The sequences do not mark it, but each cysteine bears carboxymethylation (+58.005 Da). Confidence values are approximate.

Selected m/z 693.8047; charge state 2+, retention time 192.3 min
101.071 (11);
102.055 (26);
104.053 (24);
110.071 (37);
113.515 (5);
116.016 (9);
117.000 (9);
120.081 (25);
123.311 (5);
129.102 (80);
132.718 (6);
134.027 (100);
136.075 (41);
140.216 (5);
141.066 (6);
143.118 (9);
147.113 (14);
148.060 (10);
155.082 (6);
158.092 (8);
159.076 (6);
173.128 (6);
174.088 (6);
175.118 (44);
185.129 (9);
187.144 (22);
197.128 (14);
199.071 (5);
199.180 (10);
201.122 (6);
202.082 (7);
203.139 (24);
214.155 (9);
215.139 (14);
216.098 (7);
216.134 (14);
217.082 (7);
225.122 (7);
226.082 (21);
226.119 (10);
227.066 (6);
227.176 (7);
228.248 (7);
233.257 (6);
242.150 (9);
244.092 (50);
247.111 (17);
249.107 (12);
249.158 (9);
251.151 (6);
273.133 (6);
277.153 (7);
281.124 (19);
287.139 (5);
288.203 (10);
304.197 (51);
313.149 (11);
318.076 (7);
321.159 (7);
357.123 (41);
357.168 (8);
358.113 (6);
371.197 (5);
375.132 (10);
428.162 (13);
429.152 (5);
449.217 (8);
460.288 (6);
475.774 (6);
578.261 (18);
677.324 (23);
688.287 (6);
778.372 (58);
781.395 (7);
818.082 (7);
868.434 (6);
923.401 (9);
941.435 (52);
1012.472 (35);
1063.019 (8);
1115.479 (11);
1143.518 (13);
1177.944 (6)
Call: ENMAYTVECLR
How sure: 99%
Monoisotopic mass: 1385.5955 Da
Backbone bonds with an ion: 9 of 10
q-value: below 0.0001
Assigned peaks: 102.055 [a1], 104.053 [Imm-M], 136.075 [Imm-Y], 158.092 [y1-NH3], 175.118 [y1], 216.098 [a2], 226.082 [b2-H2O], 227.066 [b2-NH3], 244.092 [b2], 288.203 [y2], 357.123 [b3-H2O], 375.132 [b3], 428.162 [b4-H2O], 449.217 [y3], 578.261 [y4], 677.324 [y5], 778.372 [y6], 941.435 [y7], 1012.472 [y8], 1143.518 [y9]

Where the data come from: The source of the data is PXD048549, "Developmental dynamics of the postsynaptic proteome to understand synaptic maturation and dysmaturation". The study covers Callithrix jacchus and Mus musculus. Experimental condition: health: normal; time: adult; extract: postsynaptic density fraction. The proteins were cleaved with trypsin. Acquisition: HCD on Q Exactive HF-X.